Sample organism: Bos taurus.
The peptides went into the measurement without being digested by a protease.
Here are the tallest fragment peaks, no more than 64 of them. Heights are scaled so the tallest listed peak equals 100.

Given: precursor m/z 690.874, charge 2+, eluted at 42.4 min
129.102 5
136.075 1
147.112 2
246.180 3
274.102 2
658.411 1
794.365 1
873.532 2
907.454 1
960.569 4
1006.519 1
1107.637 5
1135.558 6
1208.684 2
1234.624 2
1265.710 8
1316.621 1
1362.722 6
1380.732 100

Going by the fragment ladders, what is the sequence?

The 2+ precursor at m/z 690.874 corresponds to a neutral mass of 1379.733 Da.

For the y series, read from the C-terminus and start from water plus a proton (19.018):
y1 147.112: +128.094 = K
y2 246.180: +99.068 = V
y ion 658.411: +412.231 = an unread stretch
y ion 873.532: +215.121 = maybe K + S; order not shown
y ion 960.569: +87.037 = S
y ion 1107.637: +147.068 = F
y ion 1208.684: +101.047 = T
y ion 1265.710: +57.026 = G
Mass difference, last y ion to MH+: 115.03 = D

b ladder, read from the N-terminal end, beginning with a proton (1.007):
b ion 274.102: +273.095 = maybe S + W; order not shown
b ion 794.365: +520.263 = an unread stretch
b ion 907.454: +113.089 = L/I
b ion 1006.519: +99.065 = V
b ion 1135.558: +129.039 = E
b ion 1234.624: +99.066 = V
From the end of the b ladder to the whole peptide (MH+, less water): 128.11 = K

The complement of y 658.411 lies 71.03 from b 794.365: A

Putting the steps together: DGTFS[215.121]ALVEVK. This is not a full sequence. L stands for leucine or isoleucine, which have the same mass.

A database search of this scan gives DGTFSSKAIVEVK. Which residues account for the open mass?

215.121: SK, 215.127 by calculation
Total: 1379.730 Da calculated, 1379.733 Da from the precursor.

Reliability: 0.99
Assignments: 147.112 -> y1 +K | 246.180 -> y2 +V | 658.411 -> y6 | 873.532 -> y8 +SK | 960.569 -> y9 +S | 1107.637 -> y10 +F | 1208.684 -> y11 +T | 1265.710 -> y12 +G | 274.102 -> b3 +DGT | 794.365 -> b8 | 907.454 -> b9 +I | 1006.519 -> b10 +V | 1135.558 -> b11 +E | 1234.624 -> b12 +V | 129.102 -> y1-H2O | 1380.732 -> parent